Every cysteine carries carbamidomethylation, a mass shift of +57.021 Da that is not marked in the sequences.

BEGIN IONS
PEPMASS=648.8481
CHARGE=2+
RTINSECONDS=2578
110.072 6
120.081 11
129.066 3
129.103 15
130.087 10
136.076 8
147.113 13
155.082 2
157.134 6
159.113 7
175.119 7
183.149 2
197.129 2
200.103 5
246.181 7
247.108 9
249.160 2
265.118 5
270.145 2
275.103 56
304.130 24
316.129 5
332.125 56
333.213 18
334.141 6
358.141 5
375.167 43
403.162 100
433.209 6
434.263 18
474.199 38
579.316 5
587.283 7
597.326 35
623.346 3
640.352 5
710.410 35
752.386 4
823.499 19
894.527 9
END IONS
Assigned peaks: y1 = 147.113 | y2 = 246.181 | y3 = 333.213 | y4 = 434.263 | y5 = 597.326 | y6 = 710.410 | y7 = 823.499 | y8 = 894.527 | b2 = 275.103 | b3 = 332.125 | b4 = 403.162 | b5 = 474.199 | b6 = 587.283 | y1-H2O = 129.103 | y1-NH3 = 130.087 | y5-H2O = 579.316 | a2 = 247.108 | a3 = 304.130 | a4 = 375.167 | internal GA = 129.066 | internal GAA = 200.103 | internal YT = 265.118 | immonium Y = 136.076
Hits:
1) [Gln->pyro-Glu]-QYGAALIYTSVK	99%
Modified residues: cyclisation to pyroglutamate on the N-terminus | Monoisotopic mass: 1295.6762 Da | Precursor mass error: +4.2 ppm | Backbone bonds with an ion: 10 of 11 | Precursor neutral mass: 1295.682 Da | Order not fixed by the main ion series: Q1-Y2

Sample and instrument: The sample was obtained from Homo sapiens. Fragmentation by HCD.